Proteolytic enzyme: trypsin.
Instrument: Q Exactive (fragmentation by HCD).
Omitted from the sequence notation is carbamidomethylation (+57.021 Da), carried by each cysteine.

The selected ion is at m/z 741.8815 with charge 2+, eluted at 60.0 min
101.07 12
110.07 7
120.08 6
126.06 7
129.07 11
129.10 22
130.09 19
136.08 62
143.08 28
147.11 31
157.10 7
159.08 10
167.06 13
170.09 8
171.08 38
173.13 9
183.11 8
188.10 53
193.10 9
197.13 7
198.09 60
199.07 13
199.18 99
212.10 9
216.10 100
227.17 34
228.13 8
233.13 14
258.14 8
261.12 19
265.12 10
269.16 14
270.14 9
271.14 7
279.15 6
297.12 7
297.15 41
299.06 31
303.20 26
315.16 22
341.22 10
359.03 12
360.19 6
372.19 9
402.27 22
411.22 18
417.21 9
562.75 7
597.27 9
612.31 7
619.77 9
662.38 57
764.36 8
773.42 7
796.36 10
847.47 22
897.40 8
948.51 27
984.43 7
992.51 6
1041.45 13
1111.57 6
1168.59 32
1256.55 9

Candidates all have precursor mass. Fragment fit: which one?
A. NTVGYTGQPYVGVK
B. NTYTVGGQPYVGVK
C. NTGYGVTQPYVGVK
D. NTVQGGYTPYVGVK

A, sequence NTVGYTGQPYVGVK.

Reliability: confident
Peak identities: {"101.07": "immonium Q", "129.10": "y1-H2O", "130.09": "y1-NH3", "136.08": "immonium Y", "147.11": "y1", "157.10": "internal-VG", "159.08": "internal-TG", "188.10": "a2", "198.09": "b2-H2O", "199.07": "b2-NH3", "216.10": "b2", "233.13": "internal-PY-CO", "258.14": "internal-TVG", "261.12": "internal-PY", "265.12": "internal-YT", "297.15": "b3-H2O", "303.20": "y3", "315.16": "b3", "360.19": "internal-PYV", "372.19": "b4", "402.27": "y4", "417.21": "internal-PYVG", "662.38": "y6", "773.42": "y7-NH3", "847.47": "y8", "948.51": "y9", "1111.57": "y10", "1168.59": "y11"}